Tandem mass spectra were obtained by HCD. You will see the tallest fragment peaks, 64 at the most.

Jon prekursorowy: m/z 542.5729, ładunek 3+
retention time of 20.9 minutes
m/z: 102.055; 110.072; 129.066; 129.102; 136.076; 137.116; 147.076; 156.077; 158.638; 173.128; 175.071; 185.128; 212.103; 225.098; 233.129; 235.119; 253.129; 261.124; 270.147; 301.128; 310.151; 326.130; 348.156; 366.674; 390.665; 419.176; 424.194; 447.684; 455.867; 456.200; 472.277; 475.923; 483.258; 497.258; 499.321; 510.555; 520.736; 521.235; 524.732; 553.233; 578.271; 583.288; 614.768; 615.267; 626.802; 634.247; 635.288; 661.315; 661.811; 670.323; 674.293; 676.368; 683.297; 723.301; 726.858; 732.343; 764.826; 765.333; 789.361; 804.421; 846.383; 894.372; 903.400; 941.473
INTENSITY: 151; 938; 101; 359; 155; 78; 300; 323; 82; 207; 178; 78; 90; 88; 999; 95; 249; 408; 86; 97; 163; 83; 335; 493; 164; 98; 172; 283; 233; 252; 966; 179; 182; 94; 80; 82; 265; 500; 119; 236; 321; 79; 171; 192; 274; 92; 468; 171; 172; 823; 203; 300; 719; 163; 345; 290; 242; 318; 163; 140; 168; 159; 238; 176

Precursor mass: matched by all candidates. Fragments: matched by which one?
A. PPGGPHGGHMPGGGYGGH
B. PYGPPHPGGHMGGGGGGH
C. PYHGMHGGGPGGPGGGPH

PYHGMHGGGPGGPGGGPH, labeled C.

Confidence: 0.99
Annotation: 156.077 y1, 253.129 y2, 310.151 y3, 424.194 y5, 578.271 y7, 635.288 y8, 732.343 y9, 366.674 y9++, 789.361 y10, 846.383 y11, 903.400 y12, 520.736 y13++, 614.768 y15++, 683.297 y16++, 455.867 y16+++, 764.826 y17++, 261.124 b2, 723.301 b6, 390.665 b7++, 419.176 b8++, 894.372 b9, 447.684 b9++, 553.233 b12++, 235.119 y2-H2O, 233.129 a2, 212.103 internal GGP, 301.128 internal YH, 326.130 internal HGM, 110.072 immonium H, 136.076 immonium Y, 456.200 y16+++ isotope, 615.267 y15++ isotope, 765.333 y17++ isotope